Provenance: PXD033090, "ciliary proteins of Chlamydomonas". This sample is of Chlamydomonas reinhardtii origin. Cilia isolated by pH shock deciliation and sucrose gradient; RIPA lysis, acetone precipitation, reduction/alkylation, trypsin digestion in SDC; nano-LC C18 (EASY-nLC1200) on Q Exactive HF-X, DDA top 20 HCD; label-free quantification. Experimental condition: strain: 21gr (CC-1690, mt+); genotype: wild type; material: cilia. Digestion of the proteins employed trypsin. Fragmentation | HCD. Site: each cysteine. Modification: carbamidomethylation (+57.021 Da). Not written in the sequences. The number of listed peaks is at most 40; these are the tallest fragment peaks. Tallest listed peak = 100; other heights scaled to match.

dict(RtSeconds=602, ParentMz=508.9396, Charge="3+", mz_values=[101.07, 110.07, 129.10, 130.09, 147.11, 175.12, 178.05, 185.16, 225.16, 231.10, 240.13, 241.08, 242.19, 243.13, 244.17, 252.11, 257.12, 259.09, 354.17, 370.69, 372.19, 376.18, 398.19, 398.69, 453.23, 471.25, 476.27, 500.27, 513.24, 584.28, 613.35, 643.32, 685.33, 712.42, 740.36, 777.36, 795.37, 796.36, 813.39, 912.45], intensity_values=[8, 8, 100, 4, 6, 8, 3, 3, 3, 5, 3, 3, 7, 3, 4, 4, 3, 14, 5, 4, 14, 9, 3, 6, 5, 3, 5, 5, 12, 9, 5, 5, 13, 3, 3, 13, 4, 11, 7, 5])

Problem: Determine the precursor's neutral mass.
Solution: Result 1523.797 Da; calc: (m/z − 1.00728) × 3.

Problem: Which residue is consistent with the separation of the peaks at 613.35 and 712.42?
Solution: For a gap of 99.07, the match is valine (V), with residue mass 99.07.

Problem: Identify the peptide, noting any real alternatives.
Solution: LKEELVQTAHNDK
Assignment confidence: 99%
Other contenders: n/a

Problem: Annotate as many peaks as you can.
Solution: 147.11 -> y1, 376.18 -> y3, 513.24 -> y4, 257.12 -> y4 2+, 584.28 -> y5, 685.33 -> y6, 813.39 -> y7, 912.45 -> y8, 471.25 -> y12 3+, 242.19 -> b2, 500.27 -> b4, 613.35 -> b5, 712.42 -> b6, 129.10 -> y1-H2O, 130.09 -> y1-NH3, 795.37 -> y7-H2O, 796.36 -> y7-NH3, 398.19 -> y7-H2O 2+, 398.69 -> y7-NH3 2+, 225.16 -> b2-NH3, 101.07 -> imm Q, 110.07 -> imm H